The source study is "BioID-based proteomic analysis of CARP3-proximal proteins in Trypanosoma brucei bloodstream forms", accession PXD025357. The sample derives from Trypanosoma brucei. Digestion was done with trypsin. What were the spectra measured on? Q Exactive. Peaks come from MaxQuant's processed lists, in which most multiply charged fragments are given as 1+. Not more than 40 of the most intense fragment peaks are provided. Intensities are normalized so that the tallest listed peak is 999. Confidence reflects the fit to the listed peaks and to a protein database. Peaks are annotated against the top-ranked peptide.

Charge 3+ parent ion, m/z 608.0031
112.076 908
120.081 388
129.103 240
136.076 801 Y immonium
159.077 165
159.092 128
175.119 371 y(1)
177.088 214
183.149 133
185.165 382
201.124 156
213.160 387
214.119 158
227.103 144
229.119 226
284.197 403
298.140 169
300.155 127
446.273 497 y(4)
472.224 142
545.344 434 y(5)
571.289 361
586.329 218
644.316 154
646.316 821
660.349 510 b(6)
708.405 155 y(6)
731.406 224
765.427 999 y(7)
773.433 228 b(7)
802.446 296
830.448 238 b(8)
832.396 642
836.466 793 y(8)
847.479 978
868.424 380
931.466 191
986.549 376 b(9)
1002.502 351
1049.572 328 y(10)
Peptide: RPAATYLGK(fo)AGYVGLTR
Probability correct: 0.90
PTMs: formylation on K9; Elemental formula: C82H132N24O23; Precursor mass error: -1.2 ppm; Explained intensity: 39%; Bonds covered: 9 of 16; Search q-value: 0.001; Protein match: Variant surface glycoprotein MITAT 1.2 (P26332); Organism: Trypanosoma brucei; Stretches of unproven order: R1-Y6, G14-T16